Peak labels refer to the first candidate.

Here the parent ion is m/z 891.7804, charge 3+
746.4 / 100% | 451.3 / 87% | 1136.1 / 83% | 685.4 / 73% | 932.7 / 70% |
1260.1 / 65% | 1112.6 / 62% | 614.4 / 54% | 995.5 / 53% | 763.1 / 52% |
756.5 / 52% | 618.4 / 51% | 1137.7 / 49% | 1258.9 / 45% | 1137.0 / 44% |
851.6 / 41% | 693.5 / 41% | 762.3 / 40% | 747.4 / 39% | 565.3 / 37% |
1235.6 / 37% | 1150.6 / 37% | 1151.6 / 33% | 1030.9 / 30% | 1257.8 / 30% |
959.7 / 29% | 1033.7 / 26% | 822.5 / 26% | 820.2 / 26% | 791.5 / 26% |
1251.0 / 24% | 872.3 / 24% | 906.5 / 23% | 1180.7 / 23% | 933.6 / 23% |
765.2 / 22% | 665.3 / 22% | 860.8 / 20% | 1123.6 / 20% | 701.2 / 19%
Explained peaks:
451.3 → y1 +K[TMTpro]
614.4 → y2 +Y
685.4 → y3 +A
756.5 → y4 +A
1137.7 → y7 +LMH
762.3 → y11++
820.2 → y12++ +N[Deamidated]
791.5 → b4
906.5 → b5 +D
1150.6 → b7 +EN[Deamidated]
959.7 → b14++
1030.9 → b16++ +AA
1151.6 → b7 13C
Hits:
#1 [TMTpro]-VNC[Carbamidomethyl]LDEN[Deamidated]GMTPLMHAAYK[TMTpro]	outside chance
Measured neutral mass: 2672.319 Da

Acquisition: The sample derives from Homo sapiens. Recorded for this sample: strain: HEK293T; material: cell lysate, soluble fraction after heating; treatment: thermal gradient 42-62 °C (PISA); fraction: 3. Digested with trypsin. The instrument in this experiment was Orbitrap Eclipse; ions were fragmented by CID. Low-resolution MS/MS; allow 0.5 m/z on fragment masses.